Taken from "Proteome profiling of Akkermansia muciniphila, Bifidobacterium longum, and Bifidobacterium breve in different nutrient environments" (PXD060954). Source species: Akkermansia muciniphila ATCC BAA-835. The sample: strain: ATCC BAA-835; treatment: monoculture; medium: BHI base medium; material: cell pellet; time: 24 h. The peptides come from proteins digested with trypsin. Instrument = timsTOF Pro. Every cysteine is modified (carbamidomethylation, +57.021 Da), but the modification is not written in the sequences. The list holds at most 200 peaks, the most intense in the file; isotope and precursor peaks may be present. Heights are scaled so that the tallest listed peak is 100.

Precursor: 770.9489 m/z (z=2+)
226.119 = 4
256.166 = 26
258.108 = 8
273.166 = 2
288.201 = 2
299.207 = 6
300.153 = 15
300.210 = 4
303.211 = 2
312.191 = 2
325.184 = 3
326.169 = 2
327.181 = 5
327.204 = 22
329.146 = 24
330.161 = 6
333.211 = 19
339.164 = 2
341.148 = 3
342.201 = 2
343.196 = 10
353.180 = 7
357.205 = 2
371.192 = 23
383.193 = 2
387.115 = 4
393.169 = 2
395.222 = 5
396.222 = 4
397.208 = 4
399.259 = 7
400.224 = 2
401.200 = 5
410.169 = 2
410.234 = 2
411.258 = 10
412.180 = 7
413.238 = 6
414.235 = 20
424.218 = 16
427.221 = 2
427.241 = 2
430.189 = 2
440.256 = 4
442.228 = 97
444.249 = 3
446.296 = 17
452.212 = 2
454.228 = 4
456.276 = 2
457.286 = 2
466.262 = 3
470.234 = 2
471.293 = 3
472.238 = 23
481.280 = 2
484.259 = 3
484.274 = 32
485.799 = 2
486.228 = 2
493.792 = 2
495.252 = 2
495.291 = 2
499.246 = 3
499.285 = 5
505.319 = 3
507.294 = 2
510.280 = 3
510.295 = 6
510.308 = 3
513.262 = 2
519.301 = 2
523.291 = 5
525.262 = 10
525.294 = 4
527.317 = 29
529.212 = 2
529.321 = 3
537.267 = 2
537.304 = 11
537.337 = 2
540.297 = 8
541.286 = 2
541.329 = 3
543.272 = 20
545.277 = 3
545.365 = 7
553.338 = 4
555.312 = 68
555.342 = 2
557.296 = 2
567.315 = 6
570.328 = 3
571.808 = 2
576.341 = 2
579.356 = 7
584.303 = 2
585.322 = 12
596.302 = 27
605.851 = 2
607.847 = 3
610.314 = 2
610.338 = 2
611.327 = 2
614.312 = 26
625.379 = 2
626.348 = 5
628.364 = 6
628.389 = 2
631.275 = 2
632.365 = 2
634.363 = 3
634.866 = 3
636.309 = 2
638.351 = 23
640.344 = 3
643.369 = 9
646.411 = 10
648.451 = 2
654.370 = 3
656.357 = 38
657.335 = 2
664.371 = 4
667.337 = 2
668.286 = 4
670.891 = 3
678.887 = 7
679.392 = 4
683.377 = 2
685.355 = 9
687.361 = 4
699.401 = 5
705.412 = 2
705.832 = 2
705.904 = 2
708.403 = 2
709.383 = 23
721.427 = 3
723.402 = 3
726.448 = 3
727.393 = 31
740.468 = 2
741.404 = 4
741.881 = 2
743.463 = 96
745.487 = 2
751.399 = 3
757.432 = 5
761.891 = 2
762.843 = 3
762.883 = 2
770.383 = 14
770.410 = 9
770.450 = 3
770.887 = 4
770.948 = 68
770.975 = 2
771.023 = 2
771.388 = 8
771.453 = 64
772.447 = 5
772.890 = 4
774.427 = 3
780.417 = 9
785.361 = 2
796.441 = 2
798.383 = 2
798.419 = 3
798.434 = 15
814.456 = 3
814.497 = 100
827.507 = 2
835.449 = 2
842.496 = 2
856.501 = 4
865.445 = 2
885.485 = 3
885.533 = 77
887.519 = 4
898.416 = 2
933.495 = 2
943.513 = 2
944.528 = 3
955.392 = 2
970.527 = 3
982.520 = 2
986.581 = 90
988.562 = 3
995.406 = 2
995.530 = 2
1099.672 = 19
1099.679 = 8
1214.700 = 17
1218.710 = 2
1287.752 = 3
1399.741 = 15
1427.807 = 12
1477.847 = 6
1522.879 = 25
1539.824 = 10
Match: LAAADITAAPTVLSVK
Estimated confidence: 99%
Mods: none
Chemical formula: C69H121N17O22
Theoretical neutral mass: 1539.8872 Da
Precursor mass error: -2.6 ppm
Cleavages seen: 13 of 15
Stretches of unproven order: S14-K16
Labelled peaks:
256.166 → b3+
258.108 → int(AAD)
299.207 → a4+
300.153 → int(ADI)
327.204 → b4+
329.146 → int(AAAD)
333.211 → y3+
371.192 → int(AADI)
399.259 → int(VLSV)
401.200 → int(ADIT)
411.258 → int(PTVL)
414.235 → a5+
424.218 → b5-H2O+
442.228 → b5+
446.296 → y4+
493.792 → y10++
527.317 → a6+
537.304 → b6-H2O+
541.329 → y11-H2O++
545.365 → y5+
555.312 → b6+
607.847 → y12++
628.364 → a7+
634.363 → y13-H2O++
634.866 → y13-H2O++ isotope
638.351 → b7-H2O+
643.369 → y13++
646.411 → y6+
656.357 → b7+
678.887 → y14++
679.392 → y14++ isotope
699.401 → a8+
705.412 → y15-H2O++
705.904 → y15-NH3++
709.383 → b8-H2O+
726.448 → y7-NH3+
727.393 → b8+
743.463 → y7+
770.948 → p++
780.417 → b9-H2O+
798.434 → b9+
814.497 → y8+
885.533 → y9+
986.581 → y10+
1099.672 → y11+
1214.700 → y12+
1427.807 → y15+